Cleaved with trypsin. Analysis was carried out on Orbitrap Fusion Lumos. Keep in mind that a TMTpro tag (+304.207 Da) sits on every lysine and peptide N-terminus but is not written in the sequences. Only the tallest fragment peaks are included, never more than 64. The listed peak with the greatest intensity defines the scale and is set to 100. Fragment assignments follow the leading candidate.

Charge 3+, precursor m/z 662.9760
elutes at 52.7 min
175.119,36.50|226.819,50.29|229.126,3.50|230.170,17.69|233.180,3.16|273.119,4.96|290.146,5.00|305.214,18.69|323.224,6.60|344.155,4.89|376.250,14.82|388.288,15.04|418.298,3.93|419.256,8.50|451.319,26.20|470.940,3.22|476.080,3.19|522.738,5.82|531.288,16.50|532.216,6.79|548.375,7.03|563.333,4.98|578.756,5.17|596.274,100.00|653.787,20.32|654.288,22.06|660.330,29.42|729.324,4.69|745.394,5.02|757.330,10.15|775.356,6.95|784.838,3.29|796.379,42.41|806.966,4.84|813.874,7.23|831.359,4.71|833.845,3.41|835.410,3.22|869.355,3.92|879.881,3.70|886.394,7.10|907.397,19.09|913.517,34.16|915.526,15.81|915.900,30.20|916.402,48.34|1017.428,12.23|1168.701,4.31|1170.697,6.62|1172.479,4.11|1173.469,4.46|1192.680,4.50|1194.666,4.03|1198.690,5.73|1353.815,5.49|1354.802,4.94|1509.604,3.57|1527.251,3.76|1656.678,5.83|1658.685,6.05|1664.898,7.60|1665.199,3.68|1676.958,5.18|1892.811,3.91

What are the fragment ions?
175.119: y1 +R; 290.146: y2 +D; 531.288: y5 +GLA; 660.330: y6 +E; 775.356: y7 +D; 596.274: y10²⁺ +MRE; 653.787: y11²⁺ +N[Deamidated]; 784.838: y13²⁺ +FD; 419.256: b1 +N; 796.379: b4 +FDN[Deamidated]; 757.330: b10²⁺; 813.874: b11²⁺ +L; 273.119: y2-NH3; 344.155: y3-NH3; 229.126: y4-NH3²⁺; 886.394: y8-H2O; 532.216: internal-N[Deamidated]MRE; 305.214: tag ion; 654.288: y11²⁺ 13C

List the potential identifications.
NFDN[Deamidated]MREDEGLADR (confidence 99%)

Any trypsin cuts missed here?
Uncut after R6; total 1.